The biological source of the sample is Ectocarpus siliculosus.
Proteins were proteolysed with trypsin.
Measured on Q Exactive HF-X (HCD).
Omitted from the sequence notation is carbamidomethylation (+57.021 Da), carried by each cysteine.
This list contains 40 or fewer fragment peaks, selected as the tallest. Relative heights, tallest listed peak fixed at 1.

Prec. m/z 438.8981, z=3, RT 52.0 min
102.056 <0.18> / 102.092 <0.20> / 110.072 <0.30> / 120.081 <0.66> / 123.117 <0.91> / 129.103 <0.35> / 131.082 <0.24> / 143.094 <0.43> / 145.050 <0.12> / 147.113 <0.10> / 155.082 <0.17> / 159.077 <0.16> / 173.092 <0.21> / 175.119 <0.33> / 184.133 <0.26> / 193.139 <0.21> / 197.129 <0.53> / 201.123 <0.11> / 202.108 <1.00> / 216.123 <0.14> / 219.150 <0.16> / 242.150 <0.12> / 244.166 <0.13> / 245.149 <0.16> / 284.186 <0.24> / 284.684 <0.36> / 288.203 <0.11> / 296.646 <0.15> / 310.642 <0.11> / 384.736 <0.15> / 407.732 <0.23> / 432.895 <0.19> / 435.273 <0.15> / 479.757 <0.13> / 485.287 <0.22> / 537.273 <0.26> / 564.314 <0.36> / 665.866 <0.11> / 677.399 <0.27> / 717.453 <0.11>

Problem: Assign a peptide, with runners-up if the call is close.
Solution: QLDGSHIEFLR (very high, 99%)

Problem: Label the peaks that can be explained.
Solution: 175.119 y1, 288.203 y2, 435.273 y3, 564.314 y4, 677.399 y5, 407.732 y6^2, 479.757 y8^2, 537.273 y9^2, 242.150 b2, 310.642 b6-H2O^2, 432.895 parent-H2O^3, 102.056 immonium E, 110.072 immonium H, 120.081 immonium F

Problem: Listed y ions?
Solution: y1, y2, y3, y4, y5, y6, y8 and y9.

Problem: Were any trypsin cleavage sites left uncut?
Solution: Zero missed sites.